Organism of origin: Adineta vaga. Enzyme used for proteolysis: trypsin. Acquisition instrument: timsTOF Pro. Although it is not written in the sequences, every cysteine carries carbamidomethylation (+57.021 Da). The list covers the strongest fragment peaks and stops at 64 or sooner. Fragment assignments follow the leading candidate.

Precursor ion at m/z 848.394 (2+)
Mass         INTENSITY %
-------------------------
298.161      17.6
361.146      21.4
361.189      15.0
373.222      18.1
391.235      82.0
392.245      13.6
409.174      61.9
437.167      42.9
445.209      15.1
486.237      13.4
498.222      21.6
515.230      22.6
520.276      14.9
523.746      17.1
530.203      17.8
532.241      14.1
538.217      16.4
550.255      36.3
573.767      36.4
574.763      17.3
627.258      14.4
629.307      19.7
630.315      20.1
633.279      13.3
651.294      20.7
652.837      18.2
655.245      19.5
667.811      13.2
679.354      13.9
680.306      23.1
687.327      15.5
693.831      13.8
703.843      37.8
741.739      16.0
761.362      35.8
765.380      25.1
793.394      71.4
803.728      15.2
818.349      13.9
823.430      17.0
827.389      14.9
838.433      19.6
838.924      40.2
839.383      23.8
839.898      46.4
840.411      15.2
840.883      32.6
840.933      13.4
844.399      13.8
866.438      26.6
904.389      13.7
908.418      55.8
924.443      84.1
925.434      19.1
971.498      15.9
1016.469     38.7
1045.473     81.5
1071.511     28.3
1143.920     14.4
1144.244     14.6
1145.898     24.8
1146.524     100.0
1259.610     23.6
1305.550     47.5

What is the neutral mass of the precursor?
1694.773 Da, calculated as (m/z − 1.00728) × 2.

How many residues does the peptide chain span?
Residue count: 14.

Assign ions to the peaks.
391.235 is y3; 520.276 is y4; 680.306 is y5; 793.394 is y6; 908.418 is y7; 1045.473 is y8; 1146.524 is y9; 573.767 is y9++; 1259.610 is y10; 630.315 is y10++; 703.843 is y11++; 761.362 is y12++; 437.167 is b4; 550.255 is b5; 651.294 is b6; 1016.469 is b9; 1305.550 is b11; 373.222 is y3-H2O; 532.241 is b5-H2O; 633.279 is b6-H2O; 409.174 is a4; 839.383 is prec-H2O++

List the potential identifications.
* SSDFITHDLCEPFK | 0.99

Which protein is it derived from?
tRNA:m(4)X modification enzyme TRM13 (XAT740_LOCUS51473, A0A816D4L2, Adineta ricciae), residues 147 to 160; number of other genes with the same peptide: 8.

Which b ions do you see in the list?
b4, b5, b6, b9 and b11.

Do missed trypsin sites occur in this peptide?
Missed sites: 0.

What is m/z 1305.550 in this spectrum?
The peak at m/z 1305.550 is b11: the first 11 residues (SSDFITHDLCE), charge 1+.